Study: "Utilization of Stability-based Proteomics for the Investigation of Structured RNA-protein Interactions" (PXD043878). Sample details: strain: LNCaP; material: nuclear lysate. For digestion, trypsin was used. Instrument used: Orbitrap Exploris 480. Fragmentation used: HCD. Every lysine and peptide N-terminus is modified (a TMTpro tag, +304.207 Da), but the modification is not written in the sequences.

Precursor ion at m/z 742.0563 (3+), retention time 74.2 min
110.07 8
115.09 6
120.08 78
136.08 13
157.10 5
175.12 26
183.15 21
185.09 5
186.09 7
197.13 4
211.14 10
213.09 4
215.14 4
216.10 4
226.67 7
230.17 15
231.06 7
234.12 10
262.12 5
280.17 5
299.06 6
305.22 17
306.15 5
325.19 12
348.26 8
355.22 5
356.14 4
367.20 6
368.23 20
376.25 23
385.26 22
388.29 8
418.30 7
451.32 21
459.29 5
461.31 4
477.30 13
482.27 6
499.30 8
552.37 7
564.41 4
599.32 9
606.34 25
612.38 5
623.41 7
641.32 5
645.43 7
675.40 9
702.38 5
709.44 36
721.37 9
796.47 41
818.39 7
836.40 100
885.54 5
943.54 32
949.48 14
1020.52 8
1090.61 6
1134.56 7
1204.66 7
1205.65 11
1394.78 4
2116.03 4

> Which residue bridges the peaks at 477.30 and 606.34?
A difference of 129.04 is observed; it matches glutamate (E), residue mass 129.04.

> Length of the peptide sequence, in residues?
The peptide is 17 residues long.

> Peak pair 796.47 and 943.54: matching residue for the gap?
A gap of 147.07 fits phenylalanine (F), residue mass 147.07.

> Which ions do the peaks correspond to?
175.12,y1
385.26,y3
499.30,y4
612.38,y5
709.44,y6
355.22,y6++
796.47,y7
943.54,y8
1090.61,y9
1204.66,y10
376.25,b1
477.30,b2
606.34,b3
721.37,b4
836.40,b5
949.48,b6
1020.52,b7
1134.56,b8
368.23,y3-NH3
482.27,y4-NH3
459.29,b2-H2O
818.39,b5-H2O
348.26,a1
157.10,int(SP-CO)
183.15,int(PL-CO)
185.09,int(SP)
186.09,int(AN)
211.14,int(PL)
231.06,int(N[Deamidated]D)
234.12,int(NF-CO)
262.12,int(NF)
325.19,int(PLN)
120.08,immonium F
305.22,whole tag

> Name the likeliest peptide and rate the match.
#1 ATEN[Deamidated]DIANFFSPLNPIR | high, 99%

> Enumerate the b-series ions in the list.
b1, b2, b3, b4, b5, b6, b7 and b8.

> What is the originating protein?
Heterogeneous nuclear ribonucleoprotein H3 (HNRNPH3, P31942), residues 206 to 222.

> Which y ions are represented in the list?
y1, y3, y4, y5, y6, y7, y8, y9 and y10.

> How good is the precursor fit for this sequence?
By calculation the m/z is 742.0572, which means an error of -1.2 ppm.